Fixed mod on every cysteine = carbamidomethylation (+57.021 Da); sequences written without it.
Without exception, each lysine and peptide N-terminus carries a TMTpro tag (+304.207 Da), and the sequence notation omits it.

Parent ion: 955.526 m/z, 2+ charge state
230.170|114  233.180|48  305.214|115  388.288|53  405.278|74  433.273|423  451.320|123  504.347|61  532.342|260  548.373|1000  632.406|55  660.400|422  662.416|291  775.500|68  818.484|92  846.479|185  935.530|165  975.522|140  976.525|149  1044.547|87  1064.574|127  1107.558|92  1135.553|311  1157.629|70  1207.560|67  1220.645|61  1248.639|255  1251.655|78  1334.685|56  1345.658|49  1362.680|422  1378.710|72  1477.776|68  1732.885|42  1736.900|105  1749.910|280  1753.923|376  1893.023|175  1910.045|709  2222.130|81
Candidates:
1. QVQWECINPK	0.99
Calculated monoisotopic mass: 1909.0377 Da; Bonds covered: 9 of 9
Ion assignments: [(305.214, "whole tag"), (405.278, "a1"), (433.273, "b1"), (451.320, "y1"), (504.347, "a2"), (532.342, "b2"), (548.373, "y2"), (632.406, "a3"), (660.400, "b3"), (662.416, "y3"), (775.500, "y4"), (818.484, "a4"), (846.479, "b4"), (935.530, "y5"), (975.522, "b5"), (976.525, "b5 M+1"), (1064.574, "y6"), (1107.558, "a6"), (1135.553, "b6"), (1220.645, "a7"), (1248.639, "b7"), (1334.685, "a8"), (1345.658, "b8-NH3"), (1362.680, "b8"), (1378.710, "y8"), (1477.776, "y9"), (1910.045, "prec")]

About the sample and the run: The sample is from Rattus norvegicus. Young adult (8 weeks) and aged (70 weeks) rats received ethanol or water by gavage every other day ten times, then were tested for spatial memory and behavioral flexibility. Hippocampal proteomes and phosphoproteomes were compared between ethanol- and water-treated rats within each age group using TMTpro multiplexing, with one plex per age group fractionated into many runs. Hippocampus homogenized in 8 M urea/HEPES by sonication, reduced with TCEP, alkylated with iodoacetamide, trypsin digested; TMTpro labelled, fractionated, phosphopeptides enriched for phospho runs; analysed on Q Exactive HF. Sample details: material: hippocampus; time: young adult (8 weeks old at start); tmt mix: ethanol gavage and water gavage rats; fraction: 6. Proteins were subjected to digestion with trypsin. Tandem mass spectra were obtained on Q Exactive HF.